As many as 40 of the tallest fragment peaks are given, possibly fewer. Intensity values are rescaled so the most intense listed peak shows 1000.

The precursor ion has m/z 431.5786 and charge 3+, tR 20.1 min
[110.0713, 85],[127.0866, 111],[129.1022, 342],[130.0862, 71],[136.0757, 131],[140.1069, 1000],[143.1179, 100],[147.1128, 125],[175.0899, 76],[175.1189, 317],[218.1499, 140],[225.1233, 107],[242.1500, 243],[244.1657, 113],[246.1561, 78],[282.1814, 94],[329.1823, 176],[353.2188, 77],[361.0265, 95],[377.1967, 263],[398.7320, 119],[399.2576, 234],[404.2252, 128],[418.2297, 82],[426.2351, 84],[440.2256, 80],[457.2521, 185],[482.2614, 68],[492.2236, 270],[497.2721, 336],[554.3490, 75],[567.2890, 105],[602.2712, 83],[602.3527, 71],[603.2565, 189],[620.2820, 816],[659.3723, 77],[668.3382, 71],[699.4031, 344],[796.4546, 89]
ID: KEAPAPPK[Propionyl]AEAK, probability 90%
Modifications: propionylation on K8; Molecular formula: C58H97N15O18; Calculated monoisotopic mass: 1291.7136 Da; Error: +0.3 ppm; Bond coverage: 8 of 11; Species: Homo sapiens; Neutral mass: 1291.714 Da; Residues whose order the peaks leave open: K1-A3, A9-E10
Annotated peaks: 699.4031 = y6+ | 129.1022 = y1-H2O+ | 497.2721 = b5+ | 329.1823 = b3+ | 218.1499 = y2+ | 147.1128 = y1+ | 398.7320 = y7++ | 796.4546 = y7+ | 426.2351 = b4+ | 418.2297 = y4+ | 353.2188 = int. PK[Propionyl]A | 130.0862 = y1-NH3+ | 602.3527 = y5+ | 482.2614 = int. PK[Propionyl]AE

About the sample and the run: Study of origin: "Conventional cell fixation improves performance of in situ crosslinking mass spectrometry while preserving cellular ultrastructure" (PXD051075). The study's record names Escherichia coli and Homo sapiens. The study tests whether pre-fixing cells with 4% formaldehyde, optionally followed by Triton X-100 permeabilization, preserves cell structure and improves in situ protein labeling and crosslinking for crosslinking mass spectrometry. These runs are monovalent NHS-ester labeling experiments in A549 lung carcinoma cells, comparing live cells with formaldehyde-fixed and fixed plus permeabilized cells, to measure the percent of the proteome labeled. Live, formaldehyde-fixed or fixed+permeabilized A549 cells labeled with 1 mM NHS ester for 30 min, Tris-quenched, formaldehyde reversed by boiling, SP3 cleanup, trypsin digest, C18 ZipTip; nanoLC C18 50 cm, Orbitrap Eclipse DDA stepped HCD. Conditions of this sample: strain: A549; material: cells; treatment: 4% formaldehyde fixation; dose: 1 mM labeling reagent; time: 30 min labeling; medium: Ham's F-12K with 10% FBS. Digest: trypsin. Recorded with HCD fragmentation (instrument: Orbitrap Eclipse).